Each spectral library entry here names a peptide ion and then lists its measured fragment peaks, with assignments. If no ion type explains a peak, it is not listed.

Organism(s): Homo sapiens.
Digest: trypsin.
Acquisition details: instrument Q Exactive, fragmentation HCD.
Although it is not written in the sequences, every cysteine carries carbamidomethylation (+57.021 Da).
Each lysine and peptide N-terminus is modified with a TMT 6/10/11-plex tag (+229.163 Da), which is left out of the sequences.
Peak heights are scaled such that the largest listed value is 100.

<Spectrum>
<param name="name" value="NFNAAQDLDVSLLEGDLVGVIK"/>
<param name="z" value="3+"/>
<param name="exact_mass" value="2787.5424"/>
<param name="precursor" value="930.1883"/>
<mz>201.1234 230.1702 243.1340 244.0926 286.1392 376.2755 415.1818 489.3599 491.2816 588.4280 605.3240 645.4492 676.3582 744.5170 747.3991 875.4609 990.4828 1218.5911 1317.6735</mz>
<intensity>19.6 57.8 8.0 20.7 7.2 100.0 14.8 75.9 8.5 8.7 8.6 86.1 39.0 28.1 54.2 33.7 43.6 38.7 15.7</intensity>
<ion>"internal SL" "cleaved tag" "internal LE" "internal QD" "internal GDL" "y1" "internal LEGD" "y2" "b2" "y3" "b3" "y4" "b4" "y5" "b5" "b6" "b7" "b9" "b10"</ion>
</Spectrum>
Chance of being right: 0.99

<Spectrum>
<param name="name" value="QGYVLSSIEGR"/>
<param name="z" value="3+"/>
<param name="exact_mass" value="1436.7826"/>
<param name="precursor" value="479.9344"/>
<mz>136.0756 158.0923 173.1284 175.1188 183.1125 201.1236 215.1137 230.1700 232.1402 330.2332 344.1562 358.2284 361.1823 415.2498 474.2657 550.3186 561.2979 578.3132 648.3306 649.3873 677.3812 761.4141</mz>
<intensity>30.1 11.6 12.6 13.2 5.4 5.3 6.5 33.7 25.8 4.5 4.8 20.1 19.2 54.6 10.3 41.1 22.4 100.0 50.0 16.2 43.3 15.2</intensity>
<ion>"imm(Y)" "y1-17" "internal LS-28" "y1" "internal LS-18" "internal LS" "y2-17" "cleaved tag" "y2" "a1" "y3-17" "b1" "y3" "b2" "y4" "a3" "y5" "b3" "y6" "a4" "b4" "y7"</ion>
</Spectrum>
Chance of being right: 0.99

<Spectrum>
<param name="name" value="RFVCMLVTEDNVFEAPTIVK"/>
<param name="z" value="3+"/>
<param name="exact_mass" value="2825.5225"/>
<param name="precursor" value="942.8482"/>
<mz>120.0810 171.1128 181.0972 199.1080 230.1702 231.0976 277.1181 376.2758 396.7230 462.2433 475.3442 518.7855 568.3195 588.4282 609.8377 618.8433 683.3641 689.4763 740.8783 786.5291 789.3890 797.8997 847.4333 857.5662 895.4843 923.4792 986.6081 1008.5685 1036.5627 1107.6357 1133.6774 1135.6290 1480.7494 1594.7930</mz>
<intensity>15.2 7.2 9.5 9.0 27.0 7.4 9.7 72.4 7.3 15.0 71.2 35.5 24.8 35.5 8.7 12.4 10.4 25.0 80.8 100.0 14.2 81.3 20.1 27.5 7.7 8.3 14.9 10.7 19.3 15.0 16.7 15.7 18.8 13.8</intensity>
<ion>"imm(F)" "internal PT-28" "internal PT-18" "internal PT" "cleaved tag" "internal TE" "internal FE" "y1" "b4^2" "b5^2" "y2" "b6^2" "b7^2" "y3" "b8-18^2" "b8^2" "b9^2" "y4" "b10^2" "y5" "b11-17^2" "b11^2" "b12^2" "y6" "a5" "b5" "y7" "a6" "b6" "a7" "y8" "b7" "b10" "b11"</ion>
</Spectrum>
Chance of being right: 0.99

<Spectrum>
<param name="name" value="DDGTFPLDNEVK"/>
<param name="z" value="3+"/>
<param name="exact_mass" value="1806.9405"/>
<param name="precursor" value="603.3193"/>
<mz>120.0809 183.1490 211.1441 226.0818 230.0769 230.1700 244.0922 326.1708 345.1971 359.1198 376.2752 440.2143 460.2237 475.3438 517.2454 569.2582 586.3773 590.2977 600.2819 618.2927 701.4031 718.4299 737.3655 747.3516 765.3608 816.4301 833.4553 946.5356 975.5002 1090.5219</mz>
<intensity>37.7 26.9 12.2 4.7 4.6 46.9 4.8 31.5 8.2 4.9 100.0 5.0 22.8 79.3 13.2 5.0 7.8 28.2 37.5 69.5 5.4 17.8 49.4 17.2 97.9 11.1 23.5 5.3 7.1 9.0</intensity>
<ion>"imm(F)" "internal PL-28" "internal PL" "internal NE-18" "internal DN" "cleaved tag" "internal NE" "internal PLD" "b1" "internal DNE" "y1" "internal PLDN" "b2" "y2" "b3" "internal PLDNE" "y3-18" "a4" "b4-18" "b4" "y4-17" "y4" "a5" "b5-18" "b5" "y5-17" "y5" "y6" "b7" "b8"</ion>
</Spectrum>
Chance of being right: 0.99

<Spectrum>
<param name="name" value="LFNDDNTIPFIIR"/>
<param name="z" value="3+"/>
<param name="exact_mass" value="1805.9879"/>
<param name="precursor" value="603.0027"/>
<mz>120.0811 158.0924 175.1192 199.1808 217.1339 227.1758 230.0773 230.1704 233.1648 245.1286 261.1595 271.1763 288.2030 315.2599 323.2085 343.2545 358.2129 384.2609 401.2874 462.3289 490.3234 548.3558 576.3713 628.3832 645.4090 719.3936 758.4930 817.3969 834.4199 859.5383 931.4379 948.4637 1021.5167 1031.5018 1049.5127</mz>
<intensity>11.0 3.4 19.8 5.6 22.7 2.9 2.7 22.0 3.0 41.1 2.9 8.3 5.1 9.1 5.8 34.3 18.4 3.7 11.4 4.5 24.4 15.9 2.8 6.8 100.0 26.9 7.7 3.3 35.0 4.0 2.7 16.8 7.5 11.5 7.0</intensity>
<ion>"imm(F)" "y1-17" "y1" "internal II-28" "internal PF-28" "internal II" "internal ND" "cleaved tag" "internal FI-28" "internal PF" "internal FI" "y2-17" "y2" "a1" "y5^2" "b1" "internal IPF" "y3-17" "y3" "a2" "b2" "y4" "a3" "y5-17" "y5" "b4" "y6" "b5-17" "b5" "y7" "b6-17" "b6" "a7" "b7-18" "b7"</ion>
</Spectrum>
Chance of being right: 0.99